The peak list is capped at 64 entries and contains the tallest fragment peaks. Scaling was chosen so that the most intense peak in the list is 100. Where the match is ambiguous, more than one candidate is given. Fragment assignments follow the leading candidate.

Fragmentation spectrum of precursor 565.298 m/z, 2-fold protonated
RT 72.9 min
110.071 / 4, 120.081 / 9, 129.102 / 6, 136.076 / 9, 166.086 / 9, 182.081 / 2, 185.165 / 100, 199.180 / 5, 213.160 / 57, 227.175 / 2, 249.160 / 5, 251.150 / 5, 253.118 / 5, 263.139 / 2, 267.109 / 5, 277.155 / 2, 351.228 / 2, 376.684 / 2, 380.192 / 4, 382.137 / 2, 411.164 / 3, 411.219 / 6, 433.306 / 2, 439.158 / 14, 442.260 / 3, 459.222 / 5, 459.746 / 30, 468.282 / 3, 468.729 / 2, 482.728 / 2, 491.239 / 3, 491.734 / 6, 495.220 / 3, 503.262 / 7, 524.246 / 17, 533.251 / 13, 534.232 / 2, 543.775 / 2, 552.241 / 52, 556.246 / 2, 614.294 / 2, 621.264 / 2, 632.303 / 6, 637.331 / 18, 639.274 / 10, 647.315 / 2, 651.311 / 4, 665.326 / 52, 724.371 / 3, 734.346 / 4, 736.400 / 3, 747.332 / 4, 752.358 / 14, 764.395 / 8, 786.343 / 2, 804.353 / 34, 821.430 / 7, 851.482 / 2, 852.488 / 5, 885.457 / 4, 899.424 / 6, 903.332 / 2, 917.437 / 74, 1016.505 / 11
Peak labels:
y1: 166.086
y2: 253.118
y4: 503.262
y5: 632.303
y6: 747.332
y7: 804.353
y8: 917.437
y8++: 459.222
y9: 1016.505
b2: 213.160
b7: 764.395
y5-H2O: 614.294
y7-H2O: 786.343
y8-H2O: 899.424
a2: 185.165
a7: 736.400
int(HI): 251.150
int(EH): 267.109
int(EHI): 380.192
int(DEH): 382.137
int(GDEH): 439.158
int(DEHI): 495.220
imm. H: 110.071
imm. F: 120.081
Ranking:
#1 IVIGDEHISF	0.99
Modifications: none
Elemental formula: C52H80N12O16
Monoisotopic mass: 1128.5815 Da
Bonds covered: 9 of 9
Neutral mass: 1128.581 Da
Order not fixed by the main ion series: none

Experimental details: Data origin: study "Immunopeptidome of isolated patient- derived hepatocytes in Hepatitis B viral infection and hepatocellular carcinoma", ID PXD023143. The sample analysed here came from Homo sapiens. Conditions of this sample: extract: HLA-I bound peptides (immunoprecipitation). No protease was added before measurement. MS2 spectra: HCD, acquired on Orbitrap Fusion Lumos.